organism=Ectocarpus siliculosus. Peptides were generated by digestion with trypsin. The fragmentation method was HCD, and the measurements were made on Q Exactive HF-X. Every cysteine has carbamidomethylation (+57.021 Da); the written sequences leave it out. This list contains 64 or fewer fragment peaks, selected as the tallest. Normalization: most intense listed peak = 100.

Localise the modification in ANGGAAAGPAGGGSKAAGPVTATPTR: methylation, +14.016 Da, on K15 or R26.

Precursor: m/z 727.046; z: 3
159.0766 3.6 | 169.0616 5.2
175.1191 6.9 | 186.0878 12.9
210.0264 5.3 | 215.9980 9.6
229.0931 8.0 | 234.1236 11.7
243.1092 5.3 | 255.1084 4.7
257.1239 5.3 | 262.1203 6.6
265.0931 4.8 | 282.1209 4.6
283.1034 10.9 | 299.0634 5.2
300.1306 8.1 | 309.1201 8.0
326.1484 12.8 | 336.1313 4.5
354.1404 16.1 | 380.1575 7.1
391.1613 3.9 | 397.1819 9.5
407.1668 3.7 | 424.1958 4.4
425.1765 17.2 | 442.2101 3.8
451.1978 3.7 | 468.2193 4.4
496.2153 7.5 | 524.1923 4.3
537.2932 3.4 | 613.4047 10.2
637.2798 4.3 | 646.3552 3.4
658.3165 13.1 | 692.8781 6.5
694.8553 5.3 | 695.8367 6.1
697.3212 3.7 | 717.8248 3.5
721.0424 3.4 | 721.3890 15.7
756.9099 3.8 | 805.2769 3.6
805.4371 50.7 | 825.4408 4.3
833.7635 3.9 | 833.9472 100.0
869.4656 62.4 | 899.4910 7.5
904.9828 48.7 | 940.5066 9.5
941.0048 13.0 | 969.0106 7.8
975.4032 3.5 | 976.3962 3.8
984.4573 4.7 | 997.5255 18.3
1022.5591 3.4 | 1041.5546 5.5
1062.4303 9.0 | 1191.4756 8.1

The fragment evidence, y1 at 175.1191, y6 at 646.3552 and y9 at 899.4910, agrees with K15 but not with R26. The modification is assigned to K15: ANGGAAAGPAGGGSK(+14.02)AAGPVTATPTR.

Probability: 98%
Fragment assignments: 169.0616 b2-NH3 | 175.1191 y1 | 186.0878 b2 | 229.0931 internal-NGG | 243.1092 b3 | 257.1239 internal-GGAA | 282.1209 b4-H2O | 283.1034 b4-NH3 | 300.1306 b4 | 354.1404 b5-NH3 | 424.1958 b6-H2O | 425.1765 b6-NH3 | 442.2101 b6 | 496.2153 b7-NH3 | 646.3552 y6 | 692.8781 y15++ | 721.0424 precursor-H2O+++ | 721.3890 y16++ | 756.9099 y17++ | 805.4371 y18++ | 825.4408 y8-NH3 | 833.9472 y19++ | 869.4656 y20++ | 899.4910 y9 | 904.9828 y21++ | 940.5066 y22++ | 941.0048 y22++ isotope | 969.0106 y23++ | 997.5255 y24++